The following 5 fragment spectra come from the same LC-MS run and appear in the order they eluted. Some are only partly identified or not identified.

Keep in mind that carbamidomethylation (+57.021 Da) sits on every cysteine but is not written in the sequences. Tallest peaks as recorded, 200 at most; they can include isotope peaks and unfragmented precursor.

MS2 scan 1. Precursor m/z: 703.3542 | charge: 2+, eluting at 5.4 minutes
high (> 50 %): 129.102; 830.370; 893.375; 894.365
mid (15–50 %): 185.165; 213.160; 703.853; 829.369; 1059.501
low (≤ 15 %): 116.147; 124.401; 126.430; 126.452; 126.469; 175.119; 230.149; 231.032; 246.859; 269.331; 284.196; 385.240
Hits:
  VLATKPM(+15.99)SEEER [80%]
Assigned peaks:
m/z 175.119: y1
m/z 185.165: a2
m/z 213.160: b2
m/z 284.196: b3
m/z 385.240: b4
m/z 829.369: y7-64
m/z 893.375: y7

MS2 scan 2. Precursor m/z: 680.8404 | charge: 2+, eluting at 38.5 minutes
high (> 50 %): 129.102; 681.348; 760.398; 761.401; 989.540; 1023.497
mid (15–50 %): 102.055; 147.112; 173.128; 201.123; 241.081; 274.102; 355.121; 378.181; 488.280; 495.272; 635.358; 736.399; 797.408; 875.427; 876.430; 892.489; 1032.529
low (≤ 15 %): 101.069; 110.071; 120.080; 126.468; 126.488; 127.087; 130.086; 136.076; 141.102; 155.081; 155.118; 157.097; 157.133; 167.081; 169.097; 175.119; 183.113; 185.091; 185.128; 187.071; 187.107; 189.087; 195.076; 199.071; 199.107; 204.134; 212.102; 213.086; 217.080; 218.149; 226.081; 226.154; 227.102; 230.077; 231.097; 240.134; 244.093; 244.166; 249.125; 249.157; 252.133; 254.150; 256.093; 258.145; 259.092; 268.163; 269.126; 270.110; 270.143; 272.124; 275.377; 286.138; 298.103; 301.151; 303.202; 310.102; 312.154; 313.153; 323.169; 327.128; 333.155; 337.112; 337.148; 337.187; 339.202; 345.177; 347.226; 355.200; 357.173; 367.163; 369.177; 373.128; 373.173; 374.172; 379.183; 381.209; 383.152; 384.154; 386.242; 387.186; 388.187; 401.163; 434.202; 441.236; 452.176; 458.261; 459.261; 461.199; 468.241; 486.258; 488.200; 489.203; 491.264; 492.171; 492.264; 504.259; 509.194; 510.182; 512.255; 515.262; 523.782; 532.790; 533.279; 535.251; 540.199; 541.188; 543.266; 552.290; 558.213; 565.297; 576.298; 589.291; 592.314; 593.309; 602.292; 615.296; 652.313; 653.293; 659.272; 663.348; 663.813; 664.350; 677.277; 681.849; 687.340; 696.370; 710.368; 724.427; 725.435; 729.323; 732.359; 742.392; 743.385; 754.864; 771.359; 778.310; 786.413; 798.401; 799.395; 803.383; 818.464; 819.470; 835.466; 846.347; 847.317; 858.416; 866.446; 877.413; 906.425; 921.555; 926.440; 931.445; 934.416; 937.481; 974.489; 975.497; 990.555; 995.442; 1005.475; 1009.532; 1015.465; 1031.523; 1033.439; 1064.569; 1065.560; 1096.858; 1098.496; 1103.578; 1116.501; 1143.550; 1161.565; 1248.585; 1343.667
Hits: not identified

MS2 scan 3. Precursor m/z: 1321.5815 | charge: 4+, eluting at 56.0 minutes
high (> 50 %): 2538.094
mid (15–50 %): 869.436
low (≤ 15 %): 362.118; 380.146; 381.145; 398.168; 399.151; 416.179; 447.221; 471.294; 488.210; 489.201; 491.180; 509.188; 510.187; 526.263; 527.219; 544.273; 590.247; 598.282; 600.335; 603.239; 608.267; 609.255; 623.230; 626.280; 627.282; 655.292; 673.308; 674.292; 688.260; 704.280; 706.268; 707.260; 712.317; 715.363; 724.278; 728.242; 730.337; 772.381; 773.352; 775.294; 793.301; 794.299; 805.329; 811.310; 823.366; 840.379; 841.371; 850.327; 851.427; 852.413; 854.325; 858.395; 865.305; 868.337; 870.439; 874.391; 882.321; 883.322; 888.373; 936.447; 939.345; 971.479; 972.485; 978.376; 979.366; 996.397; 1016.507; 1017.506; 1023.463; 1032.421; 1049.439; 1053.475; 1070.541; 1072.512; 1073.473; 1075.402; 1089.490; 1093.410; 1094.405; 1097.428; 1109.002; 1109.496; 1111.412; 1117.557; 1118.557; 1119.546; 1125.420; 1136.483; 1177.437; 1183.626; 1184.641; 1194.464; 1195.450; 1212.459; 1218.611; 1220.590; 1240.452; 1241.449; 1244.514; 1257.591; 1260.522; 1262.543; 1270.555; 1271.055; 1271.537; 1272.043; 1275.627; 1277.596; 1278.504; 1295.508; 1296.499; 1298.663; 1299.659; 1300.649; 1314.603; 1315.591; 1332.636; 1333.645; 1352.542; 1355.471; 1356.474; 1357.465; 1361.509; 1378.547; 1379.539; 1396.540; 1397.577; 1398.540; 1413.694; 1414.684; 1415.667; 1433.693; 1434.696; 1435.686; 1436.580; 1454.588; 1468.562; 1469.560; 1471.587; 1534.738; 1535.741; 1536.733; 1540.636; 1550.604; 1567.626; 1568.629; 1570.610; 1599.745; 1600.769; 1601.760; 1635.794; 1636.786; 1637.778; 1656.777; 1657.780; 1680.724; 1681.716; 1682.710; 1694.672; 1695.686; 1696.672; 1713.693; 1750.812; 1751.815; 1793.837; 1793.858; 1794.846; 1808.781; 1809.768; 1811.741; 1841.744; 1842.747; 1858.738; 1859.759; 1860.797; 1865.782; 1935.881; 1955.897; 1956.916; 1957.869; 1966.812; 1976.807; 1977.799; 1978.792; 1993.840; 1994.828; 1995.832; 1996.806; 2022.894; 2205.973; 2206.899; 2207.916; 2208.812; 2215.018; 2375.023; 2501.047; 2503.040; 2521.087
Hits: none found

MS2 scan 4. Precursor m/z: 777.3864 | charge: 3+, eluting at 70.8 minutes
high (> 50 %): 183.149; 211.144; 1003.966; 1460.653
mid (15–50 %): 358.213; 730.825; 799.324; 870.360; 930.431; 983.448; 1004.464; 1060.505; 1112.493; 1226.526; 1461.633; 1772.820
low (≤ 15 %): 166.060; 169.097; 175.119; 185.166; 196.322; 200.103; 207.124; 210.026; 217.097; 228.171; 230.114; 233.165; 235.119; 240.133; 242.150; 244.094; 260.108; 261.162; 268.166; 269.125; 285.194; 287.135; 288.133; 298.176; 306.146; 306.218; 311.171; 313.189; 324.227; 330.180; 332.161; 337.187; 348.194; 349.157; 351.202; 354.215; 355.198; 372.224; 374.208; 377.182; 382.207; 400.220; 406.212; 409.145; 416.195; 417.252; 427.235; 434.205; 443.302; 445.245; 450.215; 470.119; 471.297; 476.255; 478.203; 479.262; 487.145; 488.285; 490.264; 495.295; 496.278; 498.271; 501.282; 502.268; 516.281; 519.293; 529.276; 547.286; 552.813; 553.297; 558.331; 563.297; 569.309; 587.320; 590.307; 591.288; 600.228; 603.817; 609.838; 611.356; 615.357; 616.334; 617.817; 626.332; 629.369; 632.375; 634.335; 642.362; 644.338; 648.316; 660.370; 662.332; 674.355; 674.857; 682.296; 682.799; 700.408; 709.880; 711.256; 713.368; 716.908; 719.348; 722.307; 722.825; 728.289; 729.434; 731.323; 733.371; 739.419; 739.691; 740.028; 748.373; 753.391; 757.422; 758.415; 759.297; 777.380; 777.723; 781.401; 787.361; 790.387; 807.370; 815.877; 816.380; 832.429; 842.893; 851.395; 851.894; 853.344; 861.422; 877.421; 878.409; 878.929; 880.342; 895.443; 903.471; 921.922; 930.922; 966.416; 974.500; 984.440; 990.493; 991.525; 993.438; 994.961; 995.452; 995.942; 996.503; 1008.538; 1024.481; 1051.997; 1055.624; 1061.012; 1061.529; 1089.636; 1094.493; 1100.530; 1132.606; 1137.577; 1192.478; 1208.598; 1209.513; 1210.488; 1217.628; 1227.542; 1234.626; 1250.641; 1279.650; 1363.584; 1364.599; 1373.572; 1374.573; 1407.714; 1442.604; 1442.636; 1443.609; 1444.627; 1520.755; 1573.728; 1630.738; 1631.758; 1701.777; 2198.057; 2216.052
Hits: unidentified

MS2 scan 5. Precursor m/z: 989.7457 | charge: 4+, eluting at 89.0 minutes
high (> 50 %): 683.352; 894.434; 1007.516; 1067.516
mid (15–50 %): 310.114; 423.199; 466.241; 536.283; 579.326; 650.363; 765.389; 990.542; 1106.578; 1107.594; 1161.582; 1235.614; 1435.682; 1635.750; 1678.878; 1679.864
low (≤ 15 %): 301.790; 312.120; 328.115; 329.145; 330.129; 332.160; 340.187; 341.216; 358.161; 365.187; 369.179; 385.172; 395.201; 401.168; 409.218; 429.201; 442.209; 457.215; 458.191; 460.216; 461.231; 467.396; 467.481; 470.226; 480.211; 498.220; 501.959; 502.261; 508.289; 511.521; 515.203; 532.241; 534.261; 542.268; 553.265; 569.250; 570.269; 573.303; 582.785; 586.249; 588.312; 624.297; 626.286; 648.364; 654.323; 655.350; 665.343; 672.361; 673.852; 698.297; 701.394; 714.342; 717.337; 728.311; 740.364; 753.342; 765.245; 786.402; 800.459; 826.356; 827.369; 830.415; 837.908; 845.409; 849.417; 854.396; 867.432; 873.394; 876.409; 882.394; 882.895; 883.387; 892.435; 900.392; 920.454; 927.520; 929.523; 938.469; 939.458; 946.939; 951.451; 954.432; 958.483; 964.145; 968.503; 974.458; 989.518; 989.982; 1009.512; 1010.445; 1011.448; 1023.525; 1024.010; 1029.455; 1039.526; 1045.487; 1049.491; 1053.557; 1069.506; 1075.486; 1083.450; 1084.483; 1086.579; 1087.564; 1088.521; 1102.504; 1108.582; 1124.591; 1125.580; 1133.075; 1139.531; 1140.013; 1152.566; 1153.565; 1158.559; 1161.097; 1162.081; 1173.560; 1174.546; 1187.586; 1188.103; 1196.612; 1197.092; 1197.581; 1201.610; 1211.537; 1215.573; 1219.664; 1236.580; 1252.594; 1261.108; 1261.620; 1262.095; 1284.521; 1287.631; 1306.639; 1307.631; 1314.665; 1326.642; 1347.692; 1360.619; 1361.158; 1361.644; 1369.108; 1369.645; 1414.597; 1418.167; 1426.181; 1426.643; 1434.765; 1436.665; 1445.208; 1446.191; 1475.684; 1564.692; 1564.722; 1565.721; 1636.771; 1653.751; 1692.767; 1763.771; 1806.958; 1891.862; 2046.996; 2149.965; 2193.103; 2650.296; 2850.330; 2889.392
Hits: unassigned
Several fragments fit a peptide of similar m/z: DGHIIFPSAEPAAEEAGAEQEKPFSQLVIENALGYAR, 4+, precursor 989.50. Ions: b3 310.114, y3 409.218, b4 423.199, y4 466.241, b5 536.283, y5 579.326, y6 650.363, b6 683.352, b8 867.432, b9 938.469, b10 1067.516, b13 1306.639, b14 1435.682, b15 1564.722, b21 2149.965

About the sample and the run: Sample species: Sordaria macrospora. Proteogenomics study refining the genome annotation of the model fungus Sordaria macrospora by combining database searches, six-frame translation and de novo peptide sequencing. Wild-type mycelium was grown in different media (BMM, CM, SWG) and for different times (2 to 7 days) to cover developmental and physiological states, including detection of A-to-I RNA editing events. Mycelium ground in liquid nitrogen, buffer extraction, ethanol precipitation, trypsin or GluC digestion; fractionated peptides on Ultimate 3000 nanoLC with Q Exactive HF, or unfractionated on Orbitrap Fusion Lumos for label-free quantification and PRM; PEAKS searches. Conditions of this sample: strain: R19027 (wild type); genotype: wild type; genome: PRJNA391581; material: mycelium; time: 7 days; medium: BMM liquid medium; method: trypsin digestion, pH 8. Protease: trypsin.